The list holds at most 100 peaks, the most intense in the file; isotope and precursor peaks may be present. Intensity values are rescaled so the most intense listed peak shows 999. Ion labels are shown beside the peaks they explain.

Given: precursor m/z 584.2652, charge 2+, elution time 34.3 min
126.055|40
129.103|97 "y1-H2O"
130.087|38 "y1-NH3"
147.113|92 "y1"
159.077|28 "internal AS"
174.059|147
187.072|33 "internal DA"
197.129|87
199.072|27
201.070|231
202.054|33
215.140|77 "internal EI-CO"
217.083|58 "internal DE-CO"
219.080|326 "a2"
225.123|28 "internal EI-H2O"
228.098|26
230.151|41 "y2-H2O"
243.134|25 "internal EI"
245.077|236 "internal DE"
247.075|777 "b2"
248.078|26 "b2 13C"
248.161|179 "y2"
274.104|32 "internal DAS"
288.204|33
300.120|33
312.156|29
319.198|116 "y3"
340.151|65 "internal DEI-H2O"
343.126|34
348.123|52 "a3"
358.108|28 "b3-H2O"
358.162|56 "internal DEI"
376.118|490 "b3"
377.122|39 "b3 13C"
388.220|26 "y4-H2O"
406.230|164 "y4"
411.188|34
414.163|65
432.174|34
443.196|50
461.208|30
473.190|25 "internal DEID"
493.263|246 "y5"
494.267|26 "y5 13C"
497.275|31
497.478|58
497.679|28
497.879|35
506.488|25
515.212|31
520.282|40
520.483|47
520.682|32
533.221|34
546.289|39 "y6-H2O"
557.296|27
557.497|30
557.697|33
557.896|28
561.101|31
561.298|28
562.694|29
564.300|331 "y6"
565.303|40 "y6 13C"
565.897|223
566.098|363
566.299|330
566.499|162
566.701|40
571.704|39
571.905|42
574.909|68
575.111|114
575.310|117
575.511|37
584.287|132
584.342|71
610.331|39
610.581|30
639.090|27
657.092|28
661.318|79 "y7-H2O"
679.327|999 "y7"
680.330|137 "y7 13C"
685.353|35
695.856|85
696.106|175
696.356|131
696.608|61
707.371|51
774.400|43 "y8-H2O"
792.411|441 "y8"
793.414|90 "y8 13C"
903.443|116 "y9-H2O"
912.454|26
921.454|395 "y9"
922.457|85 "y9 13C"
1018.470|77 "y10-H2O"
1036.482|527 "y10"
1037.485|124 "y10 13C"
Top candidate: MDEIDASSATK
Assignment confidence: secure, 99%
Molecular formula: C46H78N12O21S
Theoretical neutral mass: 1166.5125 Da
Share of listed intensity explained: 64%
Protein: TAR DNA-binding protein 43 isoform X1 (tardbpb, A0AC58JQD8)
Residues: 91-101
Organism: Danio rerio

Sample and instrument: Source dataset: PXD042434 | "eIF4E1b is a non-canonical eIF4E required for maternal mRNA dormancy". Biological source: Danio rerio. Digestion: trypsin. MS/MS fragmentation: HCD.